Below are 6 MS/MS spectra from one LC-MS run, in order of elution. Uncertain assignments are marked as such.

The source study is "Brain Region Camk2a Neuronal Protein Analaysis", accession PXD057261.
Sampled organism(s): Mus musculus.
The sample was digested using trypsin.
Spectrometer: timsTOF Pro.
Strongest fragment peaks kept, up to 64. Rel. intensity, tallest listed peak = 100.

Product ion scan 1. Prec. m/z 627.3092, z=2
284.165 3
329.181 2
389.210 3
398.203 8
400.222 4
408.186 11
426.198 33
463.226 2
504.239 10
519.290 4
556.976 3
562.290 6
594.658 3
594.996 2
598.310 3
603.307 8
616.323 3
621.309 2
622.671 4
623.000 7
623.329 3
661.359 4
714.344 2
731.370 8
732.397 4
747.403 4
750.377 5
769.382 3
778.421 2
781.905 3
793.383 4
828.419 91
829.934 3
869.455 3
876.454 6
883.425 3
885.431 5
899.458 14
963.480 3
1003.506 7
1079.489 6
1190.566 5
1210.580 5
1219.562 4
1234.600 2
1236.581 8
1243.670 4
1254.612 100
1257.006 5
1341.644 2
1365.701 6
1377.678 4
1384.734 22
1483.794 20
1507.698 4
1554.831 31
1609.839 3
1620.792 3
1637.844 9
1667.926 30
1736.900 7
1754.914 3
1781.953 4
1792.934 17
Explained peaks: 389.210 [y3], 398.203 [a4], 408.186 [b4-H2O], 426.198 [b4], 504.239 [y4], 603.307 [y5], 714.344 [y6-NH3], 731.370 [y6], 750.377 [b7], 828.419 [y7], 899.458 [y8], 1079.489 [b10]
Match: [Glu->pyro-Glu]-EDKAPQVDVDR
How sure: toss-up
Alternative assignments: nothing close

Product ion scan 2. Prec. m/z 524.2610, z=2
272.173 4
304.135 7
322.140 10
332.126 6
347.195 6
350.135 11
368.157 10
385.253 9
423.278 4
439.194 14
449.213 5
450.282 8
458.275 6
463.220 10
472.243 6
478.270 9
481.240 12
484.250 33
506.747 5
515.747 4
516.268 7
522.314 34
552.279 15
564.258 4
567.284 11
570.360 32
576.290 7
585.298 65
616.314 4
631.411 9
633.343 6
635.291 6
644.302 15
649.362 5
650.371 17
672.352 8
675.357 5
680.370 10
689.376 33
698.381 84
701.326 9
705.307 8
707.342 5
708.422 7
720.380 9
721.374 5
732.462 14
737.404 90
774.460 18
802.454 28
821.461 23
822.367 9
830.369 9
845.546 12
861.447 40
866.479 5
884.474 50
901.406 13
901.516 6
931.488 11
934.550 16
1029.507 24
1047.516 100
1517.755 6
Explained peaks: 322.140 [a3], 332.126 [b3-H2O], 347.195 [y3], 350.135 [b3], 368.157 [int(THE)], 439.194 [int(THEA)], 463.220 [b4], 481.240 [int(LTHE)], 484.250 [y4], 515.747 [prec-NH3²⁺], 567.284 [y5-H2O], 585.298 [y5], 680.370 [y6-H2O], 698.381 [y6], 701.326 [b6], 830.369 [b7], 861.447 [y7], 901.406 [b8], 1047.516 [prec]
Match: [Formyl]-GTYLTHEAK
How sure: toss-up
Alternative assignments: GT[Formyl]YLTHEAK (long shot)
The fragments leave the site open.

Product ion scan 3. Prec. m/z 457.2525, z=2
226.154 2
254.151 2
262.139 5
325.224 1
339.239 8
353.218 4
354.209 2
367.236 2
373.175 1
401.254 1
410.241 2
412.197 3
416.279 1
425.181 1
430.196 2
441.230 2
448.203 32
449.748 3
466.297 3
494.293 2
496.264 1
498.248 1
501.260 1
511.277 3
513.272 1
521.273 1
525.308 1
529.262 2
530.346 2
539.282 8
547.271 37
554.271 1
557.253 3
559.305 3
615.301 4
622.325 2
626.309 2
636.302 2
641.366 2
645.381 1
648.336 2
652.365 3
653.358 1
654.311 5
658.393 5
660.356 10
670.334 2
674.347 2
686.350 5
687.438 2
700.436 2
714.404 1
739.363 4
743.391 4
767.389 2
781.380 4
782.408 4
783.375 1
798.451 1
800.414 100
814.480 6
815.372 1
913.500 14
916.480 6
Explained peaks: 226.154 [a3], 254.151 [b3], 262.139 [y2], 339.239 [a4], 353.218 [int(GT[Dehydrated]LV)], 367.236 [b4], 373.175 [y3-H2O], 430.196 [y4-H2O], 448.203 [y4], 466.297 [b5], 529.262 [y5-H2O], 547.271 [y5], 652.365 [b7], 660.356 [y6], 743.391 [y7], 767.389 [b8], 782.408 [y8-H2O], 800.414 [y8], 913.500 [prec]
Match: IGT[Dehydrated]LVGEDK
How sure: very likely
Alternative assignments: nothing close
Error: -1.3 ppm
Explained intensity: 69%
From protein: NADH dehydrogenase [ubiquinone] 1 alpha subcomplex subunit 12 (Ndufa12, Q7TMF3)
Protein positions: 35-43
Order taken from the database: G6-E7

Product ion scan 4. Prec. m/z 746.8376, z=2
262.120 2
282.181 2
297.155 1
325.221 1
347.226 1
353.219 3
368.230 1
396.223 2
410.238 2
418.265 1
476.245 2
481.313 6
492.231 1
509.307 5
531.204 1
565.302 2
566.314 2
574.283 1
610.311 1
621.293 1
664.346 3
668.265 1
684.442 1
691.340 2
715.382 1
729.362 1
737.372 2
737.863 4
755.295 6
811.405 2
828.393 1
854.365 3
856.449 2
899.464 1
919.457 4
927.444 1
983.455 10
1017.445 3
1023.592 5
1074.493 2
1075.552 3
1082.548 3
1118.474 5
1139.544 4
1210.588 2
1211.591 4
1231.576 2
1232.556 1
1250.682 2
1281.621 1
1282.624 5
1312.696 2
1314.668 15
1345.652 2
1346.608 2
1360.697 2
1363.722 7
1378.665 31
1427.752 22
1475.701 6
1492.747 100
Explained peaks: 262.120 [b2], 476.245 [b4], 531.204 [y5], 668.265 [y6], 755.295 [y7], 854.365 [y8], 1118.474 [y10], 1231.576 [y11]
Match: FNLTYVSHD[Dehydrated]GDDK
How sure: long shot
Alternative assignments: FNLTYVSHDGD[Dehydrated]DK (long shot); FNLTYVSHDGDD[Dehydrated]K (long shot)
The fragments leave the site open.

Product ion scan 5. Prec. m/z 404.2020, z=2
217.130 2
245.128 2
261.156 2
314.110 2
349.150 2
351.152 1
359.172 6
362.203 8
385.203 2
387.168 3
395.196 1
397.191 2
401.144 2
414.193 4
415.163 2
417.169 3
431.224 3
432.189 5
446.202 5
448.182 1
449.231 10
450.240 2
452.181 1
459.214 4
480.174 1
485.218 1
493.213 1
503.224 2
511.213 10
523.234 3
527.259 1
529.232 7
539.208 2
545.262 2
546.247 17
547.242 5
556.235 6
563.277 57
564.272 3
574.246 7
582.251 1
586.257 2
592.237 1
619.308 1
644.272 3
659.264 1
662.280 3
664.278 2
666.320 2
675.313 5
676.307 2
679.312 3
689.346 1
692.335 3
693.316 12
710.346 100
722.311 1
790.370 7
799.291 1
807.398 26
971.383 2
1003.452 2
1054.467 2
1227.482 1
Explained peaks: 217.130 [a2], 245.128 [b2], 261.156 [y2], 349.150 [int(FNS)], 359.172 [b3], 362.203 [y3], 395.196 [prec-H2O²⁺], 417.169 [int(NSTN)], 431.224 [y4-H2O], 446.202 [b4], 449.231 [y4], 545.262 [y5-H2O], 546.247 [y5-NH3], 563.277 [y5], 644.272 [b6-NH3], 692.335 [y6-H2O], 693.316 [y6-NH3], 710.346 [y6], 807.398 [prec]
Match: PFNSTNK
How sure: near certain
Alternative assignments: nothing close
Error: -3.5 ppm
Explained intensity: 69%
Order taken from the database: N6-K7

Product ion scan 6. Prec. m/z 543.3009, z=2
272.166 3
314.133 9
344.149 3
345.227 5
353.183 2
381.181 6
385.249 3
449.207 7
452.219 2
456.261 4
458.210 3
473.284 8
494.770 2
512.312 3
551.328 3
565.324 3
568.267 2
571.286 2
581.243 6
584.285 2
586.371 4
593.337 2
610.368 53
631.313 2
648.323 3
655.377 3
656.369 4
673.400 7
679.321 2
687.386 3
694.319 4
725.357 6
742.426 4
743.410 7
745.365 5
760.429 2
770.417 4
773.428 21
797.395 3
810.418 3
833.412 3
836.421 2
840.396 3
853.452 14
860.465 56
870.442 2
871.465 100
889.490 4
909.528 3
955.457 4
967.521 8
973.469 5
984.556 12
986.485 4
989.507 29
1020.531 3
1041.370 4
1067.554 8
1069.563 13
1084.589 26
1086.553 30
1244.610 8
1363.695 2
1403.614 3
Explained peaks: nothing assigned
Match: none found